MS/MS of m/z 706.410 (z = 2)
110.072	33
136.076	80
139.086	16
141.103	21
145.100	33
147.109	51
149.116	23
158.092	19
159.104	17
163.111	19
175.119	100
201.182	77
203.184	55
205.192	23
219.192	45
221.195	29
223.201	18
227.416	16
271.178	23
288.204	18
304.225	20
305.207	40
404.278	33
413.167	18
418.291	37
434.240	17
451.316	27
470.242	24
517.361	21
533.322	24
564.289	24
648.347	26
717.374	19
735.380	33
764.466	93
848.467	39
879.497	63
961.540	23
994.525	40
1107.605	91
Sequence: [+304.2054]-LDDSLLYLR (confidence 99%)
Molecular formula: C57[13C]7H106N15[15N]O19 | Calculated monoisotopic mass: 1410.8025 Da | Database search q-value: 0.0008 | Observed mass: 1410.805 Da | Order taken from the database: none
Assigned peaks: imm Y at 136.076, y1-NH3 at 158.092, y1 at 175.119, y2-NH3 at 271.178, y2 at 288.204, b1 at 418.291, y3-NH3 at 434.240, b2 at 533.322, b3 at 648.347, b4-H2O at 717.374, b4 at 735.380, y6 at 764.466, b5 at 848.467, y7 at 879.497, b6 at 961.540, y8 at 994.525

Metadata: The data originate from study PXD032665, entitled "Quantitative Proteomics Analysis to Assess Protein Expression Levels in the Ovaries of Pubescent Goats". Organism of origin: Capra hircus. The sample: strain: Anhui white goat; material: ovary; itraq mix: prepubertal and pubertal ovaries. Peptides were produced with trypsin as the protease. Acquisition was done on Q Exactive HF.